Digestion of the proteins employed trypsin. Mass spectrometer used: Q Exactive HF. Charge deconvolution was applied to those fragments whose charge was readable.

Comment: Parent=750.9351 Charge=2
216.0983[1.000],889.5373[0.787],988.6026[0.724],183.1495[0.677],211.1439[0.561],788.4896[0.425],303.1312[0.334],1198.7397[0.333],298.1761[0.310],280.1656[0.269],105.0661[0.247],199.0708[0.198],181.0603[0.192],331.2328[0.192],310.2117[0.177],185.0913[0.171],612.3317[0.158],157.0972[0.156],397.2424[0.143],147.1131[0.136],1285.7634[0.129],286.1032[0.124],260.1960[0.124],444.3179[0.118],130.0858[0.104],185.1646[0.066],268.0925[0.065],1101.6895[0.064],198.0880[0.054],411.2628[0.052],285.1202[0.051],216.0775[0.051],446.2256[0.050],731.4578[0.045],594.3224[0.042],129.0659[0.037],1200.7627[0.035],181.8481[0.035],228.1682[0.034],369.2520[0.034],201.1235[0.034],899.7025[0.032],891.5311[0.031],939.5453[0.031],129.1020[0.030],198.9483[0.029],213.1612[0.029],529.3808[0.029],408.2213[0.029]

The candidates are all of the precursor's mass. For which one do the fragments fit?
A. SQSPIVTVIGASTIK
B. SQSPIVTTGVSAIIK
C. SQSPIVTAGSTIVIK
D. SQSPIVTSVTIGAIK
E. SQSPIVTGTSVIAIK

Which one? E, SQSPIVTGTSVIAIK.

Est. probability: 99%
Peaks accounted for:
216.0983	b2
889.5373	y9
988.6026	y10
183.1495	PI-CO internal
211.1439	PI internal
788.4896	y8
303.1312	b3
1198.7397	y12
298.1761	SPI internal
280.1656	SPI-H2O internal
199.0708	b2-NH3
331.2328	y3
310.2117	PIV internal
185.0913	SP internal
612.3317	b6
157.0972	SP-CO internal
397.2424	SPIV internal
147.1131	y1
1285.7634	y13
286.1032	b3-NH3
260.1960	y2
444.3179	y4
130.0858	y1-NH3
185.1646	IV-CO internal
1101.6895	y11
198.0880	b2-H2O
411.2628	PIVT internal
285.1202	b3-H2O
731.4578	y7
594.3224	b6-H2O
201.1235	VT internal
129.1020	y1-H2O
213.1612	IV internal